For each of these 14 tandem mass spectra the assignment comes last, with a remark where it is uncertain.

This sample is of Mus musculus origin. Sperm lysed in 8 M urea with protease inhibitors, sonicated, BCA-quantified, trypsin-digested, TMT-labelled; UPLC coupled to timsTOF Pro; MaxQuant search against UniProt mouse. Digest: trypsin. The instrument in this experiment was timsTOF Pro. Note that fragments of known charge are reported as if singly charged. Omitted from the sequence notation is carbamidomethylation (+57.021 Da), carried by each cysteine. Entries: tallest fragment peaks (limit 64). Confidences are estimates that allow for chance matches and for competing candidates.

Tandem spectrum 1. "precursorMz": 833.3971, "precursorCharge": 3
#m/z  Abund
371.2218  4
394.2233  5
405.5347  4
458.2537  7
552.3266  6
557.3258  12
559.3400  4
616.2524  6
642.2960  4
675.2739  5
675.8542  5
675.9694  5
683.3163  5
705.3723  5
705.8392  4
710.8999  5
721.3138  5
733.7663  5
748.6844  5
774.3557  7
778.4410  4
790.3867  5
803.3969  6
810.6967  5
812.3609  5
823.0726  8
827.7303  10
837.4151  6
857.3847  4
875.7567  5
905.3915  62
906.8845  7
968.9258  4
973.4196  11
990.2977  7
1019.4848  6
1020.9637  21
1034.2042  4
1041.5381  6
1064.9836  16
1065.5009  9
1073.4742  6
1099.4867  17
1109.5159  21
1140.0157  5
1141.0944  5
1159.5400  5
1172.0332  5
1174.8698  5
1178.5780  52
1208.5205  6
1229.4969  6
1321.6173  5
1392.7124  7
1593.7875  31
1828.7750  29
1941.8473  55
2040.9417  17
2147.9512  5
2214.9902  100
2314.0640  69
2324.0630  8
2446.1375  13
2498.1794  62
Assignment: ALVSSVIDSFHITSNPSASESGDR and a sodium ion in place of a proton (+21.982 Da), position not fixed by the fragments, probability 90%
Matched peaks:
371.2218: b4
458.2537: b5
557.3258: b6
721.3138: y7
827.7303: prec-NH3+++
837.4151: b16-NH3++
905.3915: y9
1020.9637: y19++
1041.5381: b10
1099.4867: y21-NH3++
1178.5780: b11
1392.7124: b13
1593.7875: b15
1828.7750: y17
1941.8473: y18
2040.9417: y19
2214.9902: y21
2314.0640: y22
2324.0630: b23
2498.1794: prec

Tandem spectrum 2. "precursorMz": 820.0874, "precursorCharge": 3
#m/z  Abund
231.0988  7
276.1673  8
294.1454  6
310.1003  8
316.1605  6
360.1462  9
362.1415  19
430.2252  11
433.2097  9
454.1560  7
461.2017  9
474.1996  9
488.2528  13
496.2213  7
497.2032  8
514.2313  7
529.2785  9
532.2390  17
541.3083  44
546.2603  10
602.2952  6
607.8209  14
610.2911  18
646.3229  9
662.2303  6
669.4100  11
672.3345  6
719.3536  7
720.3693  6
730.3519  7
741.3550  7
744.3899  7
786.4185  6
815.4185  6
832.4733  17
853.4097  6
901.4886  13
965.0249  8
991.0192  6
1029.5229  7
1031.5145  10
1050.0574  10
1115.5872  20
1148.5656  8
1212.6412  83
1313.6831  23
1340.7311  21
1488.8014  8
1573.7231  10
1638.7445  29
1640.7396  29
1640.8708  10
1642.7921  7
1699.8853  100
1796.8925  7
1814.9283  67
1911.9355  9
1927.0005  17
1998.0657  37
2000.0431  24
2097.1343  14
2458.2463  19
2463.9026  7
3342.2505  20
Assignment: TEMVALNPDFKPPADYKPPATR, probability 99%
Backbone bonds with an ion: 13 of 21 | Residues whose order the peaks leave open: T1-E2, L6-N7, P8-D9, P13-D15, P18-A20, T21-R22
Matched peaks:
231.0988: b2
276.1673: y2
362.1415: b3
433.2097: a4
461.2017: b4
474.1996: internal-NPDF
488.2528: internal-PDFK
514.2313: b5-H2O
532.2390: b5
541.3083: y5
669.4100: y6
672.3345: b12++
741.3550: b7-H2O
744.3899: y13++
832.4733: y7
991.0192: y18-NH3++
1115.5872: y10
1212.6412: y11
1340.7311: y12
1699.8853: y15
1796.8925: y16-NH3
1927.0005: y17
1998.0657: y18
2097.1343: y19
2458.2463: prec

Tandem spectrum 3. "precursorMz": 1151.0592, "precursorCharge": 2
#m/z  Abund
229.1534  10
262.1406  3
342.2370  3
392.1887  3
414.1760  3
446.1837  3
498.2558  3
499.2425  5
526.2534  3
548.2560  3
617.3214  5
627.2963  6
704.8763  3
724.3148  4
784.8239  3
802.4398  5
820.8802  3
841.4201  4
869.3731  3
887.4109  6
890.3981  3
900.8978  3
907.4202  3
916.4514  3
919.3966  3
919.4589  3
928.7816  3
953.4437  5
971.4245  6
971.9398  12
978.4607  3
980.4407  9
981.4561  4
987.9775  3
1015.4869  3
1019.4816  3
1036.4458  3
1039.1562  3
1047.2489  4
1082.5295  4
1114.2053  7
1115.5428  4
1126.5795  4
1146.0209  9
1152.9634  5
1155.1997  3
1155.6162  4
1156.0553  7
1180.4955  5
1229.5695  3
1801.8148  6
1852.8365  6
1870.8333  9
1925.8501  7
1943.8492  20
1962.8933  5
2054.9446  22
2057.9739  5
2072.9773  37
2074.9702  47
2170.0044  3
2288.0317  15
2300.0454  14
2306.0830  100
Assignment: EVESVTPEHCIFASNTSALPI, probability 35%
Matched peaks:
229.1534: y2
342.2370: y3
526.2534: b5-H2O
627.2963: b6-H2O
802.4398: y8
971.4245: b18-H2O++
971.9398: b18-NH3++
980.4407: b18++
1801.8148: b16
1870.8333: b17-H2O
2054.9446: b19-H2O
2072.9773: b19
2170.0044: b20

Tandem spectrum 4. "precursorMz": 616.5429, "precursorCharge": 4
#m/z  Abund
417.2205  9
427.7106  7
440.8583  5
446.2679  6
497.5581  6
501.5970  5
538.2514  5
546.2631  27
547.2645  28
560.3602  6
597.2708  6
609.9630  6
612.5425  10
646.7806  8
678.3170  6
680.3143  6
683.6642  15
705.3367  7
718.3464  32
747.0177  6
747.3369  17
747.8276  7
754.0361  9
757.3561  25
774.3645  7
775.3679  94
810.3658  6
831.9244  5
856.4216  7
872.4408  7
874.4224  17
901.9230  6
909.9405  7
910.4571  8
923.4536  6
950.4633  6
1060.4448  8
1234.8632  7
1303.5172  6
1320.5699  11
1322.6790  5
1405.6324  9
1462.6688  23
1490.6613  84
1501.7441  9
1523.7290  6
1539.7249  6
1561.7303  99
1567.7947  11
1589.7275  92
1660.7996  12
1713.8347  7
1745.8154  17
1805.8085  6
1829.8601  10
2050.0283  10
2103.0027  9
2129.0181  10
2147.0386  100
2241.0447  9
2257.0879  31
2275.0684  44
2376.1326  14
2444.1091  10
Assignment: none found

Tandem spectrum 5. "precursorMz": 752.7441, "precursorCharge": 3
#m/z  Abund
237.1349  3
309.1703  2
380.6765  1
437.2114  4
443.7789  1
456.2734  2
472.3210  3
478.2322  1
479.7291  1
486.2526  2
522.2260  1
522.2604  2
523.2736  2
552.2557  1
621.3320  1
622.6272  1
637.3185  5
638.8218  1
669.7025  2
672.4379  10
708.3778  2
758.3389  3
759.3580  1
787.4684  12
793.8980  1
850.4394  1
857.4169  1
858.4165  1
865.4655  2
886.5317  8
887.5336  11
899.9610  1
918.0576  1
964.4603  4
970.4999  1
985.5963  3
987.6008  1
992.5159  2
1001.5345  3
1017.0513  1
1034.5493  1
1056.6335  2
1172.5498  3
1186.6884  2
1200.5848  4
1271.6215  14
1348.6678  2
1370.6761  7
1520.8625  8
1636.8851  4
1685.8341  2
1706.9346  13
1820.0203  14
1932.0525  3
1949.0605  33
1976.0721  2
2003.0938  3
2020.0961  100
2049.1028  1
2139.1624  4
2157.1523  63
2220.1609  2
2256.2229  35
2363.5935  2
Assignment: not identified

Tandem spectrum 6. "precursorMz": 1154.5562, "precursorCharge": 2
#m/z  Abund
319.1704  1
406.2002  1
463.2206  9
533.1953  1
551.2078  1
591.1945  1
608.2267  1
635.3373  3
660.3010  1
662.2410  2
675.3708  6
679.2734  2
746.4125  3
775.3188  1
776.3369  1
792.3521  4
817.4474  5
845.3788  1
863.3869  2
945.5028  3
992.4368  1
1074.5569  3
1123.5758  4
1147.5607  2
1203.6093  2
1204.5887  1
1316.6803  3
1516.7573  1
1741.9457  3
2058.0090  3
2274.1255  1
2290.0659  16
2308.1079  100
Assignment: YSNN(+0.98)GAALAELEEQAALVGSGSR, probability 75%; alternatively YSN(+0.98)NGAALAELEEQAALVGSGSR, probability 15%
The site of the modification is ambiguous.
Matched peaks, assuming the first:
319.1704: y3
406.2002: y4
463.2206: y5
591.1945: b6-NH3
608.2267: b6
662.2410: b7-NH3
675.3708: y7
679.2734: b7
746.4125: y8
775.3188: b8-NH3
792.3521: b8
817.4474: y9
845.3788: b9-H2O
863.3869: b9
945.5028: y10
992.4368: b10
1074.5569: y11
1203.6093: y12
1316.6803: y13
1516.7573: y15
2058.0090: y21
2308.1079: prec

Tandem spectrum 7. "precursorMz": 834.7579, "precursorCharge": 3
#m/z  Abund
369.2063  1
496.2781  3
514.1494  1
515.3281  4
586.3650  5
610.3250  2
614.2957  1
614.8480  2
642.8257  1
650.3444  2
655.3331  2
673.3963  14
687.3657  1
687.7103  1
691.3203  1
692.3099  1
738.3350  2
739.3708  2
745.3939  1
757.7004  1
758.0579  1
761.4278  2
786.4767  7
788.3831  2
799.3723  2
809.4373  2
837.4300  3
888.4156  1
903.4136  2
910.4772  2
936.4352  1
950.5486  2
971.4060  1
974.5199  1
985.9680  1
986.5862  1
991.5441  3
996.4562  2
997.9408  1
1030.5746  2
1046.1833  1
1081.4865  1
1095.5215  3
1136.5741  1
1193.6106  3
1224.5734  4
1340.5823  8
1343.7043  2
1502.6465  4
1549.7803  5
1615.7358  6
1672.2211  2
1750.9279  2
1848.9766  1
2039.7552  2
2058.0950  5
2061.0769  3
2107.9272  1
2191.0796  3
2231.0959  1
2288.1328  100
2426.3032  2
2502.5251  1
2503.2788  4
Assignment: TLPEDQRLPCVEDYLSAILNR, probability 90%
Backbone bonds with an ion: 8 of 20 | Residues whose order the peaks leave open: T1-L2, E4-L8, P9-V11, E12-Y14, I18-R21
Matched peaks:
515.3281: y4
586.3650: y5
655.3331: b11++
673.3963: y6
739.3708: internal-PEDQRL
786.4767: y7
985.9680: b17-NH3++
1193.6106: y10
1549.7803: y13
2191.0796: y18
2288.1328: y19

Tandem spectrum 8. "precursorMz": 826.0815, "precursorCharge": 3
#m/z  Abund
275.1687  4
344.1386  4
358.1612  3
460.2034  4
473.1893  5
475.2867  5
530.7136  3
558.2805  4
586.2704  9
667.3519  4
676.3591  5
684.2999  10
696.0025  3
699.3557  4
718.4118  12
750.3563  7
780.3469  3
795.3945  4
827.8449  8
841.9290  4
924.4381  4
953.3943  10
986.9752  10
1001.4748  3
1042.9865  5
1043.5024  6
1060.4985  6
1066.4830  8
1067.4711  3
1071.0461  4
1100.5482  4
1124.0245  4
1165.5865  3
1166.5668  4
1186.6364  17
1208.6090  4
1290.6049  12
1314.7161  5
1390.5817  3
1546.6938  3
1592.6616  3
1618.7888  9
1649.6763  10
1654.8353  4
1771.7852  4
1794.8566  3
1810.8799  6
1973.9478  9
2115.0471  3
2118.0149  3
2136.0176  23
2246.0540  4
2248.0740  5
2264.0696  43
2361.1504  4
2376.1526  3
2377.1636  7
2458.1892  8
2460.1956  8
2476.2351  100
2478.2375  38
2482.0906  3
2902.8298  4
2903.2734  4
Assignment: VLQYYQESEKPEELGSVTVQK with a sodium ion in place of a proton (+21.982 Da); the site is not settled, probability 90%
Matched peaks:
275.1687: y2
475.2867: y4
667.3519: b5
718.4118: y7
795.3945: b6
924.4381: b7
986.9752: y17++
1001.4748: b17++
1042.9865: b18-H2O++
1043.5024: b18-NH3++
1124.0245: y19-NH3++
1186.6364: y11
1290.6049: b10
1314.7161: y12
2118.0149: y18-H2O
2136.0176: y18
2246.0540: y19-H2O
2264.0696: y19
2377.1636: y20
2476.2351: prec

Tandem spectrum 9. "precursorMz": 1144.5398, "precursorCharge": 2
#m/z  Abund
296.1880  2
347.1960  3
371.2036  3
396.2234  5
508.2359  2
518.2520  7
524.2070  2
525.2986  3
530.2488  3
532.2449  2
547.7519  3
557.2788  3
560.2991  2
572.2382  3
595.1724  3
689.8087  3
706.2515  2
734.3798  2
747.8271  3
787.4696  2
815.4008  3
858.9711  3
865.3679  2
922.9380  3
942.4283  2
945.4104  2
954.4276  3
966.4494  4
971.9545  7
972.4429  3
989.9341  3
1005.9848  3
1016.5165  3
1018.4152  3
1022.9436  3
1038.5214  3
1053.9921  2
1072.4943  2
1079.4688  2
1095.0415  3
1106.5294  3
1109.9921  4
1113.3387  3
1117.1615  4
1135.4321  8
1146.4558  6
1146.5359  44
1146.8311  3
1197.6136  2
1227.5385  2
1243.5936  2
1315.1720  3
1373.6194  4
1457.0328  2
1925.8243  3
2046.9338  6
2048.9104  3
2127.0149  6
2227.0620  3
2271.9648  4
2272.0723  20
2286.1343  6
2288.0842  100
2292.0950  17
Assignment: QIFEPGLGMEHCDTLNVSLQ, probability 45%
Matched peaks:
347.1960: y3
371.2036: b3-H2O
518.2520: b4
560.2991: y5
2046.9338: y18

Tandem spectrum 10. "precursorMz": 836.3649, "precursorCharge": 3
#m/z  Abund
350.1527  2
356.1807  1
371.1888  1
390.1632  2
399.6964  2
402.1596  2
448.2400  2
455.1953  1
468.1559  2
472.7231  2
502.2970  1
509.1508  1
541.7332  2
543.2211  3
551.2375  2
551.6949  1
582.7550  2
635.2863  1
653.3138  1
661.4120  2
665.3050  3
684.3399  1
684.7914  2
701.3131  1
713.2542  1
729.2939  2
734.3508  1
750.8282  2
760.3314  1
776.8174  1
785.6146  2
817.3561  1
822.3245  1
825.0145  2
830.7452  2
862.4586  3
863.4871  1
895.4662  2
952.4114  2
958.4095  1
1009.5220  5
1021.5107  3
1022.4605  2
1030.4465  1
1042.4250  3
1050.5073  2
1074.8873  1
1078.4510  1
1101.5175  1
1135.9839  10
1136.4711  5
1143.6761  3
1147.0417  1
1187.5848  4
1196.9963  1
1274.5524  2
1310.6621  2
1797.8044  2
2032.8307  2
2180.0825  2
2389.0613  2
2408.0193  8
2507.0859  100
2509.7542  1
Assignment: VHNDAQN(+0.98)FDYDHDAFLGAEEAK, probability 75%; alternatively VHN(+0.98)DAQNFDYDHDAFLGAEEAK, probability 5%
The site of the modification is ambiguous.
Matched peaks, assuming the first:
455.1953: b8-H2O++
665.3050: b6
729.2939: b12++
822.3245: b14++
952.4114: b16++
1042.4250: b9
1050.5073: y10
1135.9839: y20++
1136.4711: b20-H2O++
1187.5848: y11
2408.0193: y21
2507.0859: prec

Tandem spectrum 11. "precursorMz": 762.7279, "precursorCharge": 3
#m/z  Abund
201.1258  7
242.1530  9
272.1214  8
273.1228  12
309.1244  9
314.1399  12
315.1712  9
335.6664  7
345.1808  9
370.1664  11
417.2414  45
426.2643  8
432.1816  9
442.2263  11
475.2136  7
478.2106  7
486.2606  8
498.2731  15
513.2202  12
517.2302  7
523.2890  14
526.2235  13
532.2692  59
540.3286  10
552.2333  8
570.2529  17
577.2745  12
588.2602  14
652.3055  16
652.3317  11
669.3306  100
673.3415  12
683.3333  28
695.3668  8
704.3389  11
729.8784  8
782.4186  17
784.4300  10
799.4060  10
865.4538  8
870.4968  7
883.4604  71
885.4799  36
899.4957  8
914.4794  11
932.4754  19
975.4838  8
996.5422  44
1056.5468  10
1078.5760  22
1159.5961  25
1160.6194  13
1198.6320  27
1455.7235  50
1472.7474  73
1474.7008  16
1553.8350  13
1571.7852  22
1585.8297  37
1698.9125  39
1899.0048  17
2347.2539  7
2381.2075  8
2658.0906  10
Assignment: GTGTAEALLQNAYLTIHN(+0.98)ELR, probability 95%
Backbone bonds with an ion: 13 of 20 | Residues whose order the peaks leave open: G1-A5, Q10-N11, E19-R21
Matched peaks:
272.1214: internal-AEA
370.1664: b5-H2O
417.2414: y3
517.2302: b6
532.2692: y4
570.2529: b7-H2O
588.2602: b7
652.3055: y5-NH3
669.3306: y5
683.3333: b8-H2O
782.4186: y6
865.4538: y7-H2O
883.4604: y7
885.4799: y15++
996.5422: y8
1056.5468: b11
1159.5961: y9
1455.7235: y12-NH3
1472.7474: y12
1585.8297: y13
1698.9125: y14
1899.0048: y16

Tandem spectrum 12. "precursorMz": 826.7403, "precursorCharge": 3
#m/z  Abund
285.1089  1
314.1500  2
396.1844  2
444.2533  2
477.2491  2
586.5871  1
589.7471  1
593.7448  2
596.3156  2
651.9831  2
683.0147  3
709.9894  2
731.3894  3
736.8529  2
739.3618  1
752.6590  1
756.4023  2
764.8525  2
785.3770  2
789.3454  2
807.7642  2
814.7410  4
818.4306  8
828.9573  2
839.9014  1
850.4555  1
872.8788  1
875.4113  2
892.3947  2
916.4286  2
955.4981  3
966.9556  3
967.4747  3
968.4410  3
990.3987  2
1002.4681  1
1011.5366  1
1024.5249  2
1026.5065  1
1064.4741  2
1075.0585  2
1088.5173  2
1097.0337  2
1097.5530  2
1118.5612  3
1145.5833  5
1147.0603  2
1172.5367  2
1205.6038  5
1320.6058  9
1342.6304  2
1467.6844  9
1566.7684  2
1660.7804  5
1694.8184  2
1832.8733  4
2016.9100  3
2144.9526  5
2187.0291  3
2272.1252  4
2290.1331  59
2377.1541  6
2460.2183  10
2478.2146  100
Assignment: TSPFLTHQVFN(+0.98)SYHSETNLVR, probability 98%
Backbone bonds with an ion: 13 of 20 | Residues whose order the peaks leave open: F4-L5, S15-R21
Matched peaks:
818.4306: y7
916.4286: y15++
955.4981: y8
966.9556: y16++
1011.5366: b9
1088.5173: y18-NH3++
1097.0337: y18++
1118.5612: y9
1145.5833: y19++
1205.6038: y10
1320.6058: y11
1342.6304: b12-H2O
1467.6844: y12
1566.7684: y13
1660.7804: b14
1694.8184: y14
2187.0291: b19-H2O
2272.1252: y19-H2O
2290.1331: y19
2377.1541: y20
2478.2146: prec

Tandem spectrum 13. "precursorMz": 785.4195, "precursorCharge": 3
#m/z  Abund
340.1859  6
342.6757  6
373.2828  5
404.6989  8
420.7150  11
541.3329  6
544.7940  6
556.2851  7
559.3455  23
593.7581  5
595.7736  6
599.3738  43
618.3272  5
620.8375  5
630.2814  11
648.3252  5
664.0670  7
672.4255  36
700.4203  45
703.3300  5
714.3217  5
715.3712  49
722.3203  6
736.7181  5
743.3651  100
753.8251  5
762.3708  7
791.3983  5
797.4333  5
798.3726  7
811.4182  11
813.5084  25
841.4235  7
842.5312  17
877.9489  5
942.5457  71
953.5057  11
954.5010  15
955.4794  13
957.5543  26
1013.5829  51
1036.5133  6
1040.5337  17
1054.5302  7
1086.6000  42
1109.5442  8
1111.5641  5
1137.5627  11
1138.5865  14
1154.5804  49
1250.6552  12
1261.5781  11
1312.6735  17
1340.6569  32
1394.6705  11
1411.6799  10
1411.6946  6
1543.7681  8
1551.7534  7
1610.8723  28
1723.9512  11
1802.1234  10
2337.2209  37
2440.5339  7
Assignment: ERSEQIPLSNWAELTPELLK isolated at M+1, probability 99%
Backbone bonds with an ion: 12 of 19 | Residues whose order the peaks leave open: E1-Q5, P16-E17, L18-K20
Matched peaks:
340.1859: internal-PEL
373.2828: y3
420.7150: b7++
599.3738: y5
630.2814: b5
700.4203: y6
715.3712: a6
743.3651: b6
797.4333: y14-NH3++
813.5084: y7
942.5457: y8
953.5057: b8
954.5010: b8 isotope
1013.5829: y9
1040.5337: b9
1137.5627: b10-NH3
1154.5804: b10
1340.6569: b11
1394.6705: b12-NH3
1411.6946: b12
1610.8723: y14
1723.9512: y15

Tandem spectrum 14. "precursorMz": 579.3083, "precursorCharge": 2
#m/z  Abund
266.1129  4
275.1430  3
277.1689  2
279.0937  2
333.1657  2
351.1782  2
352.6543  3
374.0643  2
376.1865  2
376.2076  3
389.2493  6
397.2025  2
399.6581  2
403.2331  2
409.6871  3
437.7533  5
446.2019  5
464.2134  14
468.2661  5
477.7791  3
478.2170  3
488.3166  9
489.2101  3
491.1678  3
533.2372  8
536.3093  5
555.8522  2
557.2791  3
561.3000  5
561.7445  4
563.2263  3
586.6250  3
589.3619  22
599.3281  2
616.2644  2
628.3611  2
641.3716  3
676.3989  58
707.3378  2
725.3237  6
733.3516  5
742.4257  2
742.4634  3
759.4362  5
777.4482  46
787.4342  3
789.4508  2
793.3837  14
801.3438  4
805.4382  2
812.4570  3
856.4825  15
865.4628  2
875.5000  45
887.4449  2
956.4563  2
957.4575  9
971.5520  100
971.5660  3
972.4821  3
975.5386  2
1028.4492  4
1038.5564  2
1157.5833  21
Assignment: EGPPTSTVLTR, probability 99%
Backbone bonds with an ion: 7 of 10 | Residues whose order the peaks leave open: E1-G2, L9-R11
Matched peaks:
266.1129: b3-H2O
389.2493: y3
437.7533: y8++
464.2134: b5-H2O
488.3166: y4
589.3619: y5
676.3989: y6
759.4362: y7-H2O
777.4482: y7
856.4825: y8-H2O
971.5520: y9